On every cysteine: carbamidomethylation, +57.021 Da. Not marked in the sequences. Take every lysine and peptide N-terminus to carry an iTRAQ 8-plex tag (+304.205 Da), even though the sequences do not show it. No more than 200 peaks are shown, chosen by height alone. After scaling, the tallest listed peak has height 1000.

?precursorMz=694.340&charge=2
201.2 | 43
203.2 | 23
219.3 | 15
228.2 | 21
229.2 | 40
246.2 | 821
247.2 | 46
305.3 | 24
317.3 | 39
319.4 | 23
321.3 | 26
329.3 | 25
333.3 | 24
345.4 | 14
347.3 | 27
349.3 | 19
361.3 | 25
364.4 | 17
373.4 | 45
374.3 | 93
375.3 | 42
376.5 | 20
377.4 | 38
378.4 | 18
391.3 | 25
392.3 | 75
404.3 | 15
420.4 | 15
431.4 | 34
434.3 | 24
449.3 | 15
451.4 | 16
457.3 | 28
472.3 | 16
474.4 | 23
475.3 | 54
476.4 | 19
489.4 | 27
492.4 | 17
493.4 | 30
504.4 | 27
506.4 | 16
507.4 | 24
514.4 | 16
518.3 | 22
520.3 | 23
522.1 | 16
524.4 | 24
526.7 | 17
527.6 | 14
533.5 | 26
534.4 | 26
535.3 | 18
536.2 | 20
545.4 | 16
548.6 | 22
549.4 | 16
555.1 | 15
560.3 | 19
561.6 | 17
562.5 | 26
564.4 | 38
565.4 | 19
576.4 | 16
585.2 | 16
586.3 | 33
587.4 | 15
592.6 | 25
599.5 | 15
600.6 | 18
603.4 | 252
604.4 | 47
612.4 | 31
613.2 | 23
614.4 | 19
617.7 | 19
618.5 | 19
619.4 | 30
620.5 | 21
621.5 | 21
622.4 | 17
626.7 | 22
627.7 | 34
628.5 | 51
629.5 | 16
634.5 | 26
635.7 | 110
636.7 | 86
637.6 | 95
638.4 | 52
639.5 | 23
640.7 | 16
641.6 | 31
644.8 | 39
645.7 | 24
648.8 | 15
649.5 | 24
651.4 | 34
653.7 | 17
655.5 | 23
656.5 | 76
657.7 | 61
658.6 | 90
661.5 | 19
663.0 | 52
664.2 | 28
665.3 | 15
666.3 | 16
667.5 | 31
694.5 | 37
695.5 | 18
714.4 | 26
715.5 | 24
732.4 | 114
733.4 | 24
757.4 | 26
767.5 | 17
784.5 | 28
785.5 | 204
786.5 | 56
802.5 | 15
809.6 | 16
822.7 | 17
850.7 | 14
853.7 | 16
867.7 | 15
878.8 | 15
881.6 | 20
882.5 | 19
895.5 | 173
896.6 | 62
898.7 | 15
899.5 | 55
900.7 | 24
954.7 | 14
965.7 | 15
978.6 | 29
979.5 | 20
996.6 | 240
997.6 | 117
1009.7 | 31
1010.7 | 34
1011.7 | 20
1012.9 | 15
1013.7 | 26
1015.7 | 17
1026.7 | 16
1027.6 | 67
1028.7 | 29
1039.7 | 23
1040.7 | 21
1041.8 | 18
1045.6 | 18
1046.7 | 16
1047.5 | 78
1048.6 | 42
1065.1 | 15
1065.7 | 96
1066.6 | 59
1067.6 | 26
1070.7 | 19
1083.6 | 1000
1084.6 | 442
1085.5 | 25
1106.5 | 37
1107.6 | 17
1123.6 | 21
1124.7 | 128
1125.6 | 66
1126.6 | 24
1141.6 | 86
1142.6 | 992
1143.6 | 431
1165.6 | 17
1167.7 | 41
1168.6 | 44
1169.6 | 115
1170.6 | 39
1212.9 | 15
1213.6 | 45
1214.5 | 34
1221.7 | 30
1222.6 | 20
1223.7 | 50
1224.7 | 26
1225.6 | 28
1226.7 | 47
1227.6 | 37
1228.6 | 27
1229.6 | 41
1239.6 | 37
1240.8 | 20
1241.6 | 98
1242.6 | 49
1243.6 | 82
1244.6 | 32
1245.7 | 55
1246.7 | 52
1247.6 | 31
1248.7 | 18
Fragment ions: {"246.2": "y2+ +AR", "361.3": "y3+ +D", "489.4": "y4+ +Q", "603.4": "y5+ +N", "732.4": "y6+ +E", "895.5": "y7+ +Y", "996.6": "y8+ +T", "392.3": "b1+ +S", "493.4": "b2+ +T", "656.5": "b3+ +Y", "785.5": "b4+ +E", "899.5": "b5+ +N", "1027.6": "b6+ +Q", "1142.6": "b7+ +D", "1213.6": "b8+ +A", "229.2": "y2-NH3+", "714.4": "y6-H2O+", "475.3": "b2-H2O+", "1124.7": "b7-H2O+", "628.5": "a3+", "476.4": "b2-H2O+ isotope", "604.4": "y5+ isotope", "733.4": "y6+ isotope", "786.5": "b4+ isotope", "896.6": "y7+ isotope", "900.7": "b5+ isotope", "997.6": "y8+ isotope", "1028.7": "b6+ isotope", "1143.6": "b7+ isotope", "1214.5": "b8+ isotope"}
Match: STYENQDAR [0.99]
PTMs: only the fixed ones
Precursor neutral mass: 1386.665 Da
Order not shown by the fragments: none

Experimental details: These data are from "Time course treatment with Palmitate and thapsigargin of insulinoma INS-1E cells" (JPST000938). Organism: Rattus rattus. Conditions of this sample: material: INS-1E insulinoma cells; strain: INS-1E. Proteins were subjected to digestion with trypsin. Note that the data were acquired on LTQ Orbitrap Velos with CID fragmentation. Fragment m/z values are accurate only to about 0.5.